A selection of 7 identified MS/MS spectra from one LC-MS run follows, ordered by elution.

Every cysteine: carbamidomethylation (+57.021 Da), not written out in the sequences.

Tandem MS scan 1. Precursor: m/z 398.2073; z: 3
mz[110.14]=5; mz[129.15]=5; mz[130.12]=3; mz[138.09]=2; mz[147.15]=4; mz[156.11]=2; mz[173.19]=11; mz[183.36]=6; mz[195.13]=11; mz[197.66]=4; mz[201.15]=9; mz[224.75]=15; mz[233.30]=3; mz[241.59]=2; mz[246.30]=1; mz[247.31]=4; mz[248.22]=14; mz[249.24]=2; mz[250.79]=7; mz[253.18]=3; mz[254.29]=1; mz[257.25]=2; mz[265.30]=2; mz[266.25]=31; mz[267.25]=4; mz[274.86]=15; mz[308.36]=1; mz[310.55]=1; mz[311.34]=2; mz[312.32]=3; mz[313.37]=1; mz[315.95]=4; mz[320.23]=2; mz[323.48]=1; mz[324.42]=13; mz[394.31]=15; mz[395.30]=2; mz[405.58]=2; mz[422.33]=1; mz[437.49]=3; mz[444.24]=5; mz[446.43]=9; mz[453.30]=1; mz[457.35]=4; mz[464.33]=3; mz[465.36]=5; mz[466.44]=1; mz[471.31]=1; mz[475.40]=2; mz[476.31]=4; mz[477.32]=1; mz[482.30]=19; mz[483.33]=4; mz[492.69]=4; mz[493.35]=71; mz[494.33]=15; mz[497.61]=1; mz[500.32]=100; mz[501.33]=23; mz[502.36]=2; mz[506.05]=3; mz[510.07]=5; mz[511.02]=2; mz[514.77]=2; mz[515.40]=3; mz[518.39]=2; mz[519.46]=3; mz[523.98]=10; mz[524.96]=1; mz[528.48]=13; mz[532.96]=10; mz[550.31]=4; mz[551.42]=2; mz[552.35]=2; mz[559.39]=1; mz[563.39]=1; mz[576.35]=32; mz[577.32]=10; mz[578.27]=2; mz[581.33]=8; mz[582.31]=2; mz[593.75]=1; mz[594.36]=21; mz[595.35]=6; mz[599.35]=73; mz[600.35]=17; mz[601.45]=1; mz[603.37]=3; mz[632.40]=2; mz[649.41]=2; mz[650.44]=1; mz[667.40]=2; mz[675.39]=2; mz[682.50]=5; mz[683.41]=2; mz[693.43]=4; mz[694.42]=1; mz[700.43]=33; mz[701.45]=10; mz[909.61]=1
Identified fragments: {"147.15": "y1 +K", "500.32": "y4 +TDH", "599.35": "y5 +V", "700.43": "y6 +T", "464.33": "y8++ +QV", "528.48": "y10++ +GA", "195.13": "b2 +HG", "394.31": "b4 +AQ", "197.66": "b4++", "493.35": "b5 +V", "247.31": "b5++", "594.36": "b6 +T", "693.43": "b7 +V", "523.98": "b10++ +TDH", "129.15": "y1-H2O", "482.30": "y4-H2O", "581.33": "y5-H2O", "248.22": "b3-H2O", "476.31": "b5-NH3", "576.35": "b6-H2O", "446.43": "b9-H2O++", "266.25": "b3 or y2-H2O", "395.30": "b4 isotope", "477.32": "b5-NH3 isotope", "494.33": "b5 isotope", "501.33": "y4 isotope", "577.32": "b6-H2O isotope", "595.35": "b6 isotope", "600.35": "y5 isotope", "694.42": "b7 isotope", "701.45": "y6 isotope"}
Match: HGAQVTVTDHK
Chance of being right: 0.99
Cleavages seen: 8 of 10; Protein: UDP-N-acetylmuramoylalanine--D-glutamate ligase (murD, Q6MIF8); Measured neutral mass: 1191.600 Da; Residues whose order the peaks leave open: T8-H10

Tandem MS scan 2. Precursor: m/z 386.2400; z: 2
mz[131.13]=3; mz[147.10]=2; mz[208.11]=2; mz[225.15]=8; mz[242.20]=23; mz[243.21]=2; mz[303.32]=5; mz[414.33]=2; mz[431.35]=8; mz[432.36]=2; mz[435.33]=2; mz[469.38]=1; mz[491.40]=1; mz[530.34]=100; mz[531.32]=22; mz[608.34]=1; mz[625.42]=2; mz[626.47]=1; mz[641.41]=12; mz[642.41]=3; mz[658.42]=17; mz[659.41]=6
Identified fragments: {"303.32": "y3 +GVK", "431.35": "y4 +Q", "530.34": "y5 +V", "658.42": "y6 +Q", "242.20": "b2 +IQ", "625.42": "b6", "641.41": "y6-NH3", "225.15": "b2-NH3", "608.34": "b6-NH3", "432.36": "y4 isotope", "531.32": "y5 isotope", "626.47": "b6 isotope", "642.41": "y6-NH3 isotope", "659.41": "y6 isotope"}
Match: IQVQGVK
Chance of being right: 0.99
Cleavages seen: 5 of 6; Protein: Large ribosomal subunit protein uL24 (rplX, Q6MPB7); Measured neutral mass: 770.465 Da; Residues whose order the peaks leave open: G5-V6

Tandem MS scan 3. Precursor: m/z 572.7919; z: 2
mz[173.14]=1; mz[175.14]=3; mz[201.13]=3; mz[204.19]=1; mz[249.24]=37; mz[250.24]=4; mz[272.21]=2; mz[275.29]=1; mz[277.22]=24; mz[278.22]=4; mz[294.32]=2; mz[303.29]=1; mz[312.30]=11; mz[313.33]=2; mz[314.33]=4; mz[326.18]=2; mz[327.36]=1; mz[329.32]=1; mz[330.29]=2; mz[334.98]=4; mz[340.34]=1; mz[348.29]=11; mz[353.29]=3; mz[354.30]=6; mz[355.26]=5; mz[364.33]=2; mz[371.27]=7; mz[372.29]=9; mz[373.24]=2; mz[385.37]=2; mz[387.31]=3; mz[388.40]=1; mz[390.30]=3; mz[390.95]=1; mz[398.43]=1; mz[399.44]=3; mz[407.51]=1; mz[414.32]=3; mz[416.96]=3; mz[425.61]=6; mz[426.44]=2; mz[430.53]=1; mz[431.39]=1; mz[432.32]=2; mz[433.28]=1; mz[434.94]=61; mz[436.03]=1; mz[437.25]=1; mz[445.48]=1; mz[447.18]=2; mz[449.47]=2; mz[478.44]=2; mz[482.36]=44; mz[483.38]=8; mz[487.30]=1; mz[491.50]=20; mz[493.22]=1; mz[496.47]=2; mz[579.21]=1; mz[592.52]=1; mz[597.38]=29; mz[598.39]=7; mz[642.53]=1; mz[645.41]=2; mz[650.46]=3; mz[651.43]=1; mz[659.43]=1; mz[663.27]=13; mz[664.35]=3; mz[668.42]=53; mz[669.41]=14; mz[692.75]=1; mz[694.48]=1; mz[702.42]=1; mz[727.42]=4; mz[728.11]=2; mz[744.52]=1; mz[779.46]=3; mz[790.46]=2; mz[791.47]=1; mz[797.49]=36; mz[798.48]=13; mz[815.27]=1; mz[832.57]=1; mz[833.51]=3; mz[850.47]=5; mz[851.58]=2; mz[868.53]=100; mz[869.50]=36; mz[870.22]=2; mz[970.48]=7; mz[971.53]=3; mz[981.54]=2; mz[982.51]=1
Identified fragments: {"175.14": "y1 +R", "312.30": "y2 +H", "482.36": "y4 +GI", "597.38": "y5 +D", "668.42": "y6 +A", "797.49": "y7 +E", "399.44": "y7++", "868.53": "y8 +A", "434.94": "y8++", "491.50": "y9++ +L", "277.22": "b2 +YL", "348.29": "b3 +A", "663.27": "b6 +EAD", "833.51": "b8 +GI", "970.48": "b9 +H", "650.46": "y6-H2O", "779.46": "y7-H2O", "850.47": "y8-H2O", "645.41": "b6-H2O", "249.24": "a2", "483.38": "y4 isotope", "598.39": "y5 isotope", "664.35": "b6 isotope", "669.41": "y6 isotope", "798.48": "y7 isotope", "851.58": "y8-H2O isotope", "869.50": "y8 isotope", "971.53": "b9 isotope"}
Match: YLAEADGIHR
Chance of being right: 0.99
Cleavages seen: 8 of 9; Protein: Lipoprotein (B9G79_10020, A0A1Z3N8T4); Measured neutral mass: 1143.569 Da; Residues whose order the peaks leave open: G7-I8

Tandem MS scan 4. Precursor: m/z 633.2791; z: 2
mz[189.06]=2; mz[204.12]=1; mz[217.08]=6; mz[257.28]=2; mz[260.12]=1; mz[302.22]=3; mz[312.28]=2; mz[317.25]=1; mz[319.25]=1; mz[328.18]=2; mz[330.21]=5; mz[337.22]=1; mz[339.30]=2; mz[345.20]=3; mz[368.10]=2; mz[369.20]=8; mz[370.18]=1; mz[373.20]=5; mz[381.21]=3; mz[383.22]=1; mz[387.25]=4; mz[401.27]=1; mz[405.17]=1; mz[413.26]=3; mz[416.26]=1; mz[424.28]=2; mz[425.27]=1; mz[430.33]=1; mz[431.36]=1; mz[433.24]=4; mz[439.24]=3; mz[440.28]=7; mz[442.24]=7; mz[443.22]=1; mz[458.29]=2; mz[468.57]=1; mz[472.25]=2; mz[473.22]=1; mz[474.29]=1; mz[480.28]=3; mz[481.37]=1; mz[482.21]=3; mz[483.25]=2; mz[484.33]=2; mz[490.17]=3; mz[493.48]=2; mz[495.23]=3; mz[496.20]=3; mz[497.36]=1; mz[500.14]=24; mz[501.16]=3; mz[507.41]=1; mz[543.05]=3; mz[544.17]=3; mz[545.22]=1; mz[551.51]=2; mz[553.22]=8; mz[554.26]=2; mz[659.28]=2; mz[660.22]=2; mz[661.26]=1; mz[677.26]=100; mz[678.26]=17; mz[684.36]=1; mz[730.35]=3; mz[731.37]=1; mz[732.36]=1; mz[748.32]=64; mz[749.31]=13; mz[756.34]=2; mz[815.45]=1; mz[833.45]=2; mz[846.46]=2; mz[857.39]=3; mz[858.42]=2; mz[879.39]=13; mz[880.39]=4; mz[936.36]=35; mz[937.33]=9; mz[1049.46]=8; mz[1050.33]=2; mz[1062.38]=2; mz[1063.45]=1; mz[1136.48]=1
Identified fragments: {"433.24": "y4", "677.26": "y6 +PM[Oxidation]", "748.32": "y7 +A", "879.39": "y8 +M", "440.28": "y8++", "936.36": "y9 +G", "1049.46": "y10 +L", "217.08": "b2 +SE", "330.21": "b3 +L", "387.25": "b4 +G", "659.28": "y6-H2O", "730.35": "y7-H2O", "312.28": "b3-H2O", "369.20": "b4-H2O", "500.14": "b5-H2O", "490.17": "a5", "370.18": "b4-H2O isotope", "678.26": "y6 isotope", "749.31": "y7 isotope", "880.39": "y8 isotope", "937.33": "y9 isotope", "1050.33": "y10 isotope"}
Match: SELGMAPM[Oxidation]NDGK
Chance of being right: 0.99
Cleavages seen: 6 of 11; Protein: Ribosome-recycling factor (frr, P61302); Measured neutral mass: 1264.544 Da; Residues whose order the peaks leave open: S1-E2, P7-M8, N9-K12

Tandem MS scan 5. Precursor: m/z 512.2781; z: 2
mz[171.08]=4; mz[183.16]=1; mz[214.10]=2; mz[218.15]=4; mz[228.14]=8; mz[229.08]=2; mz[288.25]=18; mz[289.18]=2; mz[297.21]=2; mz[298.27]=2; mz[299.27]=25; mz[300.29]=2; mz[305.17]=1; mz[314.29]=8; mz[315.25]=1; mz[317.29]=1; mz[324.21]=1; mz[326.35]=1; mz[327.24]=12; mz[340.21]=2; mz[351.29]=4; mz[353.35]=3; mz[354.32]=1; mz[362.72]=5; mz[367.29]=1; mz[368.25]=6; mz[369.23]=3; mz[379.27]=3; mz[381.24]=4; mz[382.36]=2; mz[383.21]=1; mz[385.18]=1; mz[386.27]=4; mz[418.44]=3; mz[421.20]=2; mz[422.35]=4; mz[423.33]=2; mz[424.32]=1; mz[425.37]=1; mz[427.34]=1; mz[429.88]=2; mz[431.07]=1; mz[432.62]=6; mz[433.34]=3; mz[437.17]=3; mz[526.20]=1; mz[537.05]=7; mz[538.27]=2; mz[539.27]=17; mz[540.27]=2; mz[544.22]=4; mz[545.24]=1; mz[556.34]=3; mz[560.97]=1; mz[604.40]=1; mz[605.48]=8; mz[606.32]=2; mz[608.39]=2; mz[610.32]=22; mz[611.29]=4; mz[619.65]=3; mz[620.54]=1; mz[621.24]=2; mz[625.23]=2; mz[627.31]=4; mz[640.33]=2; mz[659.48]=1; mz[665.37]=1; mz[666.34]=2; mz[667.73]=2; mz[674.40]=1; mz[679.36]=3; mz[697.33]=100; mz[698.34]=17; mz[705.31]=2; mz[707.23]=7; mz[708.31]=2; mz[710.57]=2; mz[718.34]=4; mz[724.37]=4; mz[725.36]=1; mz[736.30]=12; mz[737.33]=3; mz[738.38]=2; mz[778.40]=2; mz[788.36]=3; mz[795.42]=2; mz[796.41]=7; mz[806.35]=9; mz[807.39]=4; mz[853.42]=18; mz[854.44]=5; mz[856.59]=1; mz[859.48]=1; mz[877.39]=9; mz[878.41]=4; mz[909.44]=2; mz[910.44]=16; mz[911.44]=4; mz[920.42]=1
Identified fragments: {"218.15": "y2 +AK", "381.24": "y3 +Y", "539.27": "y5 +AS", "610.32": "y6 +A", "697.33": "y7 +S", "796.41": "y8 +V", "853.42": "y9 +G", "910.44": "y10 +G", "171.08": "b2 +LG", "228.14": "b3 +G", "327.24": "b4 +V", "556.34": "b7 +SAA", "806.35": "b9 +SY", "877.39": "b10 +A", "679.36": "y7-H2O", "788.36": "b9-H2O", "299.27": "a4", "386.27": "a5", "540.27": "y5 isotope", "611.29": "y6 isotope", "698.34": "y7 isotope", "807.39": "b9 isotope", "854.44": "y9 isotope", "878.41": "b10 isotope", "911.44": "y10 isotope"}
Match: LGGVSAASYAK
Chance of being right: 0.99
Cleavages seen: 10 of 10; Protein: Cell wall surface anchor family protein (Bd2734, Q6MJN8); Measured neutral mass: 1022.542 Da; Residues whose order the peaks leave open: none

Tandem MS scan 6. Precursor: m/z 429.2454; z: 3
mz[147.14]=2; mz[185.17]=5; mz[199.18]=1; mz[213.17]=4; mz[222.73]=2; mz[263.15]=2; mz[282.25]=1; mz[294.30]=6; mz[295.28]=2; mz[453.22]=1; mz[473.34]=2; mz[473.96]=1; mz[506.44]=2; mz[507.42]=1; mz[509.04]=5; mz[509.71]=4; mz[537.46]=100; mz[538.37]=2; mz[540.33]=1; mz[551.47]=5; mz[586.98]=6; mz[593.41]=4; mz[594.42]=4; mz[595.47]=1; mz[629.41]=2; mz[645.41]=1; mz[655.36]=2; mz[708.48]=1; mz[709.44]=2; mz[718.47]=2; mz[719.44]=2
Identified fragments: {"473.34": "y8++", "509.04": "y9++ +A", "537.46": "y10++ +G", "586.98": "y11++ +V", "213.17": "b2 +LV", "185.17": "a2"}
Match: LVGALTDGDIRR
Chance of being right: 0.90
Cleavages seen: 4 of 11; Protein: Alcohol dehydrogenase (AZI87_13070, A0A161PR27); Measured neutral mass: 1284.714 Da; Residues whose order the peaks leave open: L5-R12

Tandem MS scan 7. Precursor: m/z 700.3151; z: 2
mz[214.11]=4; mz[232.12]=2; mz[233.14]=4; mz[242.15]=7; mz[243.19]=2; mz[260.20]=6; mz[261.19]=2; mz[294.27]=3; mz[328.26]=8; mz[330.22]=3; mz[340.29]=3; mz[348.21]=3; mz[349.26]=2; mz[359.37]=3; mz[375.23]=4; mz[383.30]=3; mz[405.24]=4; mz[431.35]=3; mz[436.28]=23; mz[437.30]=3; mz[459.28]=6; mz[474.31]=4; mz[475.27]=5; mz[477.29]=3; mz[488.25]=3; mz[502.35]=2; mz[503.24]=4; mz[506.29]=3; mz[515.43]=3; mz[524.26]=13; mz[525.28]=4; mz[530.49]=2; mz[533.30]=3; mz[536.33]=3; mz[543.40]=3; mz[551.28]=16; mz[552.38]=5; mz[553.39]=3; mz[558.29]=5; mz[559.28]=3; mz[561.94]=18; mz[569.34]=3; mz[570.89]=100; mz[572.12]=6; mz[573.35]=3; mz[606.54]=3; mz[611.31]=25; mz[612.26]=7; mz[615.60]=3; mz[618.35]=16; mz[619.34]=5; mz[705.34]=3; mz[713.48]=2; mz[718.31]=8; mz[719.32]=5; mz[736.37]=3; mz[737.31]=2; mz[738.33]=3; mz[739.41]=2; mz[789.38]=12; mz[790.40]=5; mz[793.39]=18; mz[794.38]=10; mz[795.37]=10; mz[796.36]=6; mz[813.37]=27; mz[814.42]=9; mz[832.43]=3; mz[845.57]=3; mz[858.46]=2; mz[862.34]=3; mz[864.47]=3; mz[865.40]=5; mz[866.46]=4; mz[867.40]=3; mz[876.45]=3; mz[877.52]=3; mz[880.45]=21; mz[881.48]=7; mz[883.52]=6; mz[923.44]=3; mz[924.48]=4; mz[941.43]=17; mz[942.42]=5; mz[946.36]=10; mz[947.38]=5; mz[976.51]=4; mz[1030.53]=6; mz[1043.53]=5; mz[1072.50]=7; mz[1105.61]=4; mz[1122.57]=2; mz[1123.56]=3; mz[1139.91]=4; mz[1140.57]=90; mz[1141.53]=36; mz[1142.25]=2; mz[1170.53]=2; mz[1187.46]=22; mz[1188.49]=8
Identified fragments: {"294.27": "y2 +M[Oxidation]K", "524.26": "y4 +TE", "611.31": "y5 +S", "813.37": "y7 +MA", "941.43": "y8 +Q", "1072.50": "y9 +M", "1187.46": "y10 +D", "328.26": "b3 +VLD", "459.28": "b4 +M", "718.31": "b6 +QM", "789.38": "b7 +A", "876.45": "b8 +S", "405.24": "y3-H2O", "506.29": "y4-H2O", "795.37": "y7-H2O", "923.44": "y8-H2O", "569.34": "b5-H2O", "858.46": "b8-H2O", "525.28": "y4 isotope", "612.26": "y5 isotope", "719.32": "b6 isotope", "790.40": "b7 isotope", "814.42": "y7 isotope", "942.42": "y8 isotope", "1188.49": "y10 isotope"}
Match: VLDMQMASTEM[Oxidation]K
Chance of being right: 0.99
Cleavages seen: 8 of 11; Protein: Adventurous gliding motility protein U (B9G79_11430, A0A1Z3N9J3); Measured neutral mass: 1398.616 Da; Residues whose order the peaks leave open: V1-L2, T9-E10, M11-K12

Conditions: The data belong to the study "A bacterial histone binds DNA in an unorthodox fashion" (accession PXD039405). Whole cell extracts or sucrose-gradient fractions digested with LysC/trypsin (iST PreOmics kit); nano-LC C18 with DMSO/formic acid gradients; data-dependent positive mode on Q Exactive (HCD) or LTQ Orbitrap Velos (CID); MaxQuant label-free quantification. Peptides were generated by digestion with trypsin. Spectra were acquired by CID fragmentation. Fragment m/z values are accurate only to about 0.5.